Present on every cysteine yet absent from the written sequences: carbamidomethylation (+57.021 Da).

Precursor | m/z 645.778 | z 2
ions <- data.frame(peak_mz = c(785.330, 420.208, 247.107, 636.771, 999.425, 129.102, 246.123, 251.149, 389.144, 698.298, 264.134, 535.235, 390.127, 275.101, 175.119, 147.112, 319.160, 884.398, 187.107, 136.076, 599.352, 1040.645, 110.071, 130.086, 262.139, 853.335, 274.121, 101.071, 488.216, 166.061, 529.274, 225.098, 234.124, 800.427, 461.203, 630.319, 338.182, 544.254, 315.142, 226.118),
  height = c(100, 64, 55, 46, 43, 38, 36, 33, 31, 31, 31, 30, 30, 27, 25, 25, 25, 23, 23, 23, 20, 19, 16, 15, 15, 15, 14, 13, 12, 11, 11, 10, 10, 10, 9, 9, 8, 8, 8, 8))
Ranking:
1. QYDVSYDTGDK (99%)
Modifications: none; Chemical formula: C55H79N13O23; From protein: Glutamate decarboxylase 1 (Gad1, P48318); Species: Mus musculus; Observed mass: 1289.541 Da; Stretches of unproven order: Q1-Y2
Peak identities: a1 (101.071), y1-H2O (129.102), y1-NH3 (130.086), imm. Y (136.076), y1 (147.112), internal VS (187.107), y2 (262.139), a2 (264.134), b2-H2O (274.121), b2-NH3 (275.101), y3 (319.160), b3-H2O (389.144), b3-NH3 (390.127), y4 (420.208), b4-H2O (488.216), y5 (535.235), parent-H2O(2+) (636.771), y6 (698.298), y7 (785.330), b7-H2O (853.335), y8 (884.398), y9 (999.425)

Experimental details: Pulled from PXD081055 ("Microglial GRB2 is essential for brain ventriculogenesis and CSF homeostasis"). The sample was prepared from Mus musculus. The sample: material: whole brain; genotype: wild type (Grb2 fl/fl control). Proteins were proteolysed with trypsin. MS2 spectra: HCD, acquired on Q Exactive Plus.